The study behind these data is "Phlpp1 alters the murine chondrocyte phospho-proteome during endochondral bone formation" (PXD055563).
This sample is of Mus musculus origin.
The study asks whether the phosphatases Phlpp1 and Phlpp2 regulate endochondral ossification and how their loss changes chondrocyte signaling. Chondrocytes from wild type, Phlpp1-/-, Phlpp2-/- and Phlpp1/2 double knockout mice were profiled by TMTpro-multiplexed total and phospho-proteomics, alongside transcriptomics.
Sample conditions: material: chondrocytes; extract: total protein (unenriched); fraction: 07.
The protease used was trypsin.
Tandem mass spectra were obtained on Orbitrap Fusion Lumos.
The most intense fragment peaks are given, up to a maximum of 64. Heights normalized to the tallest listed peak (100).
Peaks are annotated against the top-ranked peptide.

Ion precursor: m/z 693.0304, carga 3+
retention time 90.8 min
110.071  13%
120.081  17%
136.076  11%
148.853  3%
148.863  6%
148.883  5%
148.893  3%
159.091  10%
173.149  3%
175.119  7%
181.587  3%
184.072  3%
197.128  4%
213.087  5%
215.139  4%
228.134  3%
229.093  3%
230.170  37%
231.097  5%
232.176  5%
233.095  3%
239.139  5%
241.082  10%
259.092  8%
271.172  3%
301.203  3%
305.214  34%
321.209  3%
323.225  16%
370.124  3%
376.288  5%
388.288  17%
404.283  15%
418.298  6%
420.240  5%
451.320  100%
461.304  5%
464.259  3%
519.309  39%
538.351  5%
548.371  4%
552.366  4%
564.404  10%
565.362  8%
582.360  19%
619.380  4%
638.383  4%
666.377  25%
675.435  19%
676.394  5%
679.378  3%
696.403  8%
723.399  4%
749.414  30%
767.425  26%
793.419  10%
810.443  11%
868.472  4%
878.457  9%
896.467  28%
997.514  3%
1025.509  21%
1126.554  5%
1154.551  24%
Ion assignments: {"451.32": "y1", "582.36": "y2", "696.40": "y3", "810.44": "y4", "404.28": "b1", "519.31": "b2", "666.38": "b3", "767.43": "b4", "896.47": "b5", "1025.51": "b6", "1154.55": "b7", "679.38": "y3-NH3", "793.42": "y4-NH3", "749.41": "b4-H2O", "878.46": "b5-H2O", "376.29": "a1", "638.38": "a3", "868.47": "a5", "997.51": "a6", "1126.55": "a7", "213.09": "TE-H2O internal", "228.13": "IN internal", "229.09": "NN internal", "231.10": "TE internal", "241.08": "EE-H2O internal", "259.09": "EE internal", "120.08": "imm F", "305.21": "cleaved tag"}
Proposed peptide: (+304.21)-VDFTEEEINNMK(+304.21) (confidence 99%)
PTMs: a TMTpro tag on the N-terminus and a TMTpro tag on K12 | Molecular formula: C78[13C]14H147N17[15N]4O30S | Mass error: -0.0 ppm | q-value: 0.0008 | Observed mass: 2076.069 Da | Stretches of unproven order: none